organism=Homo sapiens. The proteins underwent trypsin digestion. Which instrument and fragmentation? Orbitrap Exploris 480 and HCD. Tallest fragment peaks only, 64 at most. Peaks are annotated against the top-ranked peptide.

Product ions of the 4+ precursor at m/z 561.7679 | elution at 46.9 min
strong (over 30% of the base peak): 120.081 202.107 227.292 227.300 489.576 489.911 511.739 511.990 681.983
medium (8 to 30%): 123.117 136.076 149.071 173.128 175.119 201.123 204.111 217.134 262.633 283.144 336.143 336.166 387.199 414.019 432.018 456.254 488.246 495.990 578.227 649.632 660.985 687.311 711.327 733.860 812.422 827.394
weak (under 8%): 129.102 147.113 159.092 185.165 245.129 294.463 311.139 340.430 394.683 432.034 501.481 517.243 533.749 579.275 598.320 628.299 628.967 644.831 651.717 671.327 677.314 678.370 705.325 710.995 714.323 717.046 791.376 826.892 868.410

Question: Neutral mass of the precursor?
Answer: 2243.042 Da, from (m/z − 1.00728) × 4.

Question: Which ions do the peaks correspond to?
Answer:
  120.081 immonium F
  511.990 y17⁴⁺ iso1
  681.983 y17³⁺
  489.911 y12³⁺ iso1
  489.576 y12³⁺
  511.739 y17⁴⁺
  173.128 a2
  387.199 y3
  649.632 y16³⁺
  733.860 y12²⁺
  201.123 b2
  711.327 y18³⁺ iso1
  336.166 y5²⁺
  827.394 y14²⁺ iso1
  456.254 int. ADIR
  262.633 y4²⁺
  578.227 int. PFM[+15.9949]AD
  175.119 y1
  826.892 y14²⁺
  710.995 y18³⁺
  791.376 y13²⁺
  671.327 y5
  677.314 y11²⁺

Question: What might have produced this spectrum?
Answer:
1. LSPFM[+15.9949]ADIRDAPQDFHPDR, very high